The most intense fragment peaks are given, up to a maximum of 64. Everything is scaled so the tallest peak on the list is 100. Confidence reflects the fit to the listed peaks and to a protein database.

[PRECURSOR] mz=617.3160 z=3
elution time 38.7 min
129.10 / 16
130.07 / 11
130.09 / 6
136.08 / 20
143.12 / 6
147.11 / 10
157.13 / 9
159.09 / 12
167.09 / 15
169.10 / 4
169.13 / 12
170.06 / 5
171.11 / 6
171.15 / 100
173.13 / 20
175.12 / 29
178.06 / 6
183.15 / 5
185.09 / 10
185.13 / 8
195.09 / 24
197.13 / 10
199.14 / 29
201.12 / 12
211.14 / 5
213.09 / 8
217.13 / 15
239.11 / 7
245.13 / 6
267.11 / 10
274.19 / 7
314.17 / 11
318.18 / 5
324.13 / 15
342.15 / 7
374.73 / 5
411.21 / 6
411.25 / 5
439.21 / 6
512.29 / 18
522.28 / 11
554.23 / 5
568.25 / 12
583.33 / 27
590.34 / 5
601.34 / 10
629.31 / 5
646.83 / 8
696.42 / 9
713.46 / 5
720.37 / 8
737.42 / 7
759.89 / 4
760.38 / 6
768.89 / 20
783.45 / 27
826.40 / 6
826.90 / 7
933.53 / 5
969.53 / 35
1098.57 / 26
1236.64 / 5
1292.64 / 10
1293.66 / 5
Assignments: [(175.12, "y1 +R"), (274.19, "y2 +V"), (411.25, "y3 +H"), (512.29, "y4 +T"), (583.33, "y5 +A"), (696.42, "y6 +I"), (783.45, "y7 +S"), (969.53, "y8 +W"), (1098.57, "y9 +E"), (1292.64, "y11 +GH"), (646.83, "y11(2+)"), (720.37, "y12(2+) +F"), (768.89, "y13(2+) +P"), (826.40, "y14(2+) +D"), (199.14, "b2 +VV"), (314.17, "b3 +D"), (759.89, "y13-H2O(2+)"), (760.38, "y13-NH3(2+)"), (171.15, "a2"), (157.13, "int IA-CO"), (167.09, "int GH-CO"), (173.13, "int SI-CO"), (185.09, "int DP-CO"), (185.13, "int IA"), (195.09, "int GH"), (201.12, "int SI"), (213.09, "int DP"), (217.13, "int PF-CO"), (239.11, "int TH"), (245.13, "int PF"), (267.11, "int HE"), (324.13, "int GHE"), (439.21, "int PFGH"), (568.25, "int PFGHE"), (159.09, "immonium W"), (826.90, "y14(2+) isotope")]
Possible identities:
  VVDPFGHEWSIATHVR: 99%
Elemental formula: C85H124N24O23 | Theoretical neutral mass: 1848.9271 Da | Precursor error: -0.5 ppm | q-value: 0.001 | Source protein: VOC family protein (EHO51_01675, A0A3G8M1M1) | Location: 123-138

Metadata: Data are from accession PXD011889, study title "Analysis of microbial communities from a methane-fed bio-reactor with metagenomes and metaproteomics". Sample details: organism: bioreactor microbial community (Methylocystis, Pseudoxanthomonas, Meiothermus); treatment: methane with selenate as electron acceptor. The sample was digested using trypsin. MS instrument: Q Exactive Plus | fragmentation: HCD.